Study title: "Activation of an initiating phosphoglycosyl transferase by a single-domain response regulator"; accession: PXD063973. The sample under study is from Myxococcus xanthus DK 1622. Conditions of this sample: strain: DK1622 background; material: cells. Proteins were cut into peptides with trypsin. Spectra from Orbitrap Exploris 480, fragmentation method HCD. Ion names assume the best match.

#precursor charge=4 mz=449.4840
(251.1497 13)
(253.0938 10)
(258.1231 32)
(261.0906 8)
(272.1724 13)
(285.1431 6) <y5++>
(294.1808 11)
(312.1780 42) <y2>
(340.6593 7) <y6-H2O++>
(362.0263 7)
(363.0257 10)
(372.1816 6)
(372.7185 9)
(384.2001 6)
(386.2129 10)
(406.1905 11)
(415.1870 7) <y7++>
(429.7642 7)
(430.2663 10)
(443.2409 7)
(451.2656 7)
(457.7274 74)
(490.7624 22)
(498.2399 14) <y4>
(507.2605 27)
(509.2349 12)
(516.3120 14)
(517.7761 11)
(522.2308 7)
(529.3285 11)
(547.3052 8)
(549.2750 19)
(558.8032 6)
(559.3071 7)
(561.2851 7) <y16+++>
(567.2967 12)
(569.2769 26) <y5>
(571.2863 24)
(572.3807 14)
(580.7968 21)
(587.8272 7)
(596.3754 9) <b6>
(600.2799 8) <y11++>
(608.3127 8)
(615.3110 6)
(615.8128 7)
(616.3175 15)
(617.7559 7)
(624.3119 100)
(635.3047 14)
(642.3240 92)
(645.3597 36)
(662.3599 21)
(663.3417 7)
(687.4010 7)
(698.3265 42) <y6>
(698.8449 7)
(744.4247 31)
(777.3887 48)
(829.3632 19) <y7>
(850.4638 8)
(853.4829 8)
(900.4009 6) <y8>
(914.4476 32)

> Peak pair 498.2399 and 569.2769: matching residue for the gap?
Gap of 71.0370 observed, consistent with residue mass 71.0371 for alanine (A).

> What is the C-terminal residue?
Residue: arginine (R).

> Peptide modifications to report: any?
Negative.

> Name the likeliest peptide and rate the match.
LTGKPVVEAAMEAADHR
Assignment confidence: firm

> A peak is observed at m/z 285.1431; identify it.
The m/z 285.1431 peak is y5++, meaning the last 5 residues (AADHR), charge 2+.

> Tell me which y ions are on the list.
y2, y4, y5, y6, y7, y8, y11 and y16.